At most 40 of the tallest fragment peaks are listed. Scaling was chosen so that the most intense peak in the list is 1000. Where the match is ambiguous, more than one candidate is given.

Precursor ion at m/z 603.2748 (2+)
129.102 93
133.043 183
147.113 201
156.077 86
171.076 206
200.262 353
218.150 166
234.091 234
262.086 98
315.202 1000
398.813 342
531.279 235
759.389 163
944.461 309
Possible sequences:
#1 C[Carbamidomethyl]TGQEVTDPAK 99%
Monoisotopic mass: 1204.5394 Da
Mass error: -3.6 ppm
Cleavages seen: 6 of 10
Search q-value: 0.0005
Protein: Alpha-2-HS-glycoprotein (Ahsg, P24090)
Position in protein: 208-218
Organism: Rattus norvegicus
Precursor neutral mass: 1204.535 Da
Peptide ends: one end was not made by the enzyme
Explained peaks: 129.102: y1-H2O | 133.043: a1 | 147.113: y1 | 218.150: y2 | 234.091: a2 | 262.086: b2 | 315.202: y3 | 531.279: y5 | 759.389: y7 | 944.461: y9

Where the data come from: The sample originates from Rattus norvegicus. Experimental condition: method: nanoLC-MS/MS, data-dependent acquisition, label-free. Digestion enzyme: trypsin.